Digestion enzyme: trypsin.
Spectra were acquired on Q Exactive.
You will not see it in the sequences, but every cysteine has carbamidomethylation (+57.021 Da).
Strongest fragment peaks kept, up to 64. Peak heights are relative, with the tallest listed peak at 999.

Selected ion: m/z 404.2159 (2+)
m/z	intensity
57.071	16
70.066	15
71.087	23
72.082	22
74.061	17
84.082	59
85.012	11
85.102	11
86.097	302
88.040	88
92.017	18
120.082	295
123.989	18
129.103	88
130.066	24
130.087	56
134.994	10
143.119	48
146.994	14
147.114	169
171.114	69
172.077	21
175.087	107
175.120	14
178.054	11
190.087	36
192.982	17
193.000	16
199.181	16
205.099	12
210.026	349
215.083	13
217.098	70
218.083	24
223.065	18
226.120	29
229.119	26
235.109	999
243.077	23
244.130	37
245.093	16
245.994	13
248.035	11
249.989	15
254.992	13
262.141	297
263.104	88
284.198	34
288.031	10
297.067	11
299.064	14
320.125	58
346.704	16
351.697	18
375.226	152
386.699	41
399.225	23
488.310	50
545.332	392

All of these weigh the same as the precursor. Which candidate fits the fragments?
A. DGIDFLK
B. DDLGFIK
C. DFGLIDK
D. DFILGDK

C, i.e. DFGLIDK.

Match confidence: 99%
Assigned peaks:
84.082  immonium K-NH3
86.097  immonium L/I
88.040  a1
120.082  immonium F
129.103  y1-H2O
130.087  y1-NH3
143.119  GL-CO internal
147.114  y1
171.114  GL internal
205.099  FG internal
229.119  ID internal
235.109  a2
244.130  y2-H2O
245.093  b2-H2O
262.141  y2
263.104  b2
284.198  GLI internal
320.125  b3
346.704  y6²⁺
375.226  y3
399.225  GLID internal
488.310  y4
545.332  y5